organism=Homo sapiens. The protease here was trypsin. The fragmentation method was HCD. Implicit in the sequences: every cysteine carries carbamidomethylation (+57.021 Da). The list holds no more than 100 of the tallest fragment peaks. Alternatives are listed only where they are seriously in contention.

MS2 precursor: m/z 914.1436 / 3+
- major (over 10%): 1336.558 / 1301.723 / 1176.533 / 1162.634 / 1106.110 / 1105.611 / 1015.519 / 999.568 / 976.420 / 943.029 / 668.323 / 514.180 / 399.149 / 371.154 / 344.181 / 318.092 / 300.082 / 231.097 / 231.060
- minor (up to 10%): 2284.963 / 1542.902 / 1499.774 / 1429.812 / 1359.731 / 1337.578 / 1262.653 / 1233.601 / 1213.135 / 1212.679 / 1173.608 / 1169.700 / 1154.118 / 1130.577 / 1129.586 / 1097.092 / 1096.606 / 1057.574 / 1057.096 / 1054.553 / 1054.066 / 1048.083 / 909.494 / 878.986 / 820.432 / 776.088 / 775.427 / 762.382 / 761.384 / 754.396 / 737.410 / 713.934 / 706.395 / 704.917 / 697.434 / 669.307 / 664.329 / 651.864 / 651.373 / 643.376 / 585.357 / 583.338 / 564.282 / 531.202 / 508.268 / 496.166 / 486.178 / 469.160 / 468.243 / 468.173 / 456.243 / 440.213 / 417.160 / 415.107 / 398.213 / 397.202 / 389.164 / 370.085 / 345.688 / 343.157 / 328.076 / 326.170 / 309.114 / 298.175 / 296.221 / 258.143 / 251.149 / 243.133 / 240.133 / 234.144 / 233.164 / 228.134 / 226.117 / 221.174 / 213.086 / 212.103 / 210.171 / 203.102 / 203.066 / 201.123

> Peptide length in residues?
24 residues long.

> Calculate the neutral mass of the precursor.
That works out to 2739.409 Da: (m/z − 1.00728) × 3.

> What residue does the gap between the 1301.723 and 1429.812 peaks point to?
A gap of 128.089 fits lysine (K), residue mass 128.095.

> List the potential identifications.
N(deam)DSVNPDINIDLKPTAVLRPYQEK [confident, 99%]

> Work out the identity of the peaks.
664.329  y5
820.432  y6
1301.723  y11
651.373  y11^2
1429.812  y12
1542.902  y13
943.029  y16^2
999.568  y17^2
1057.096  y18^2
1105.611  y19^2
1162.634  y20^2
231.060  b2
318.092  b3
417.160  b4
531.202  b5
258.143  y2-H2O
706.395  y12-H2O^2
1048.083  y18-H2O^2
1096.606  y19-H2O^2
1097.092  y19-NH3^2
1154.118  y20-NH3^2
300.082  b3-H2O
399.149  b4-H2O
514.180  b5-NH3
203.066  a2
389.164  a4
212.103  int(NP)
213.086  int(PD)
228.134  int(IN)
326.170  int(PDI)
440.213  int(NPDI)
456.243  int(DINI)
668.323  int(PDINID)
1106.110  y19^2+i